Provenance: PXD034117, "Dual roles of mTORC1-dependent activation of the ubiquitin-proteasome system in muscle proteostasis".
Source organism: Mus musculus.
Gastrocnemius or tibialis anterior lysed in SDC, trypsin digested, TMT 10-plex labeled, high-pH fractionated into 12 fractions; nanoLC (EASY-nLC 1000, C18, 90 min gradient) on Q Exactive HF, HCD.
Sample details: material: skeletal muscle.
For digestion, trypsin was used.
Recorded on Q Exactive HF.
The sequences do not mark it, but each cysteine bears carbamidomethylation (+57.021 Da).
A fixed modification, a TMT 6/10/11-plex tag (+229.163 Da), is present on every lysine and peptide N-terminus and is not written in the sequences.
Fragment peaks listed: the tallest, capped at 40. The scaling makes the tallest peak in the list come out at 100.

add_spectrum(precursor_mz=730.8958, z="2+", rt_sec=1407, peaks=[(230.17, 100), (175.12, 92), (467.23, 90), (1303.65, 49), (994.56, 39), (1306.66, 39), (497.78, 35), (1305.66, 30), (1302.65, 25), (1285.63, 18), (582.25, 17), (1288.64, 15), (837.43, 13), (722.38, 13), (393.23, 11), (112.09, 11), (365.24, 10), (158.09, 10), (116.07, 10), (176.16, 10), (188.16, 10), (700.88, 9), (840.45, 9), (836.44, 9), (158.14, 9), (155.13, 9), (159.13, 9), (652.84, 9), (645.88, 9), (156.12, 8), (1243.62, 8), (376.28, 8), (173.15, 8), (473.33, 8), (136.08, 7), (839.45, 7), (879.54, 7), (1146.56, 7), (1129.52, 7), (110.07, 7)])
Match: YKEDYER [confident, 98%]
Molecular formula: C60[13C]8H103N13[15N]2O20 | Theoretical neutral mass: 1459.7713 Da | Explained intensity: 55% | Bonds covered: 4 of 6 | Observed mass: 1459.777 Da | Order not shown by the fragments: K2-E3, Y5-E6
Annotation:
ion	m/z
cleaved tag	230.17
y1	175.12
y3	467.23
b4	994.56
b4 2+	497.78
y4	582.25
precursor-NH3 2+	722.38
b1	393.23
immonium R-NH3	112.09
a1	365.24
y1-NH3	158.09
immonium Y	136.08
b3	879.54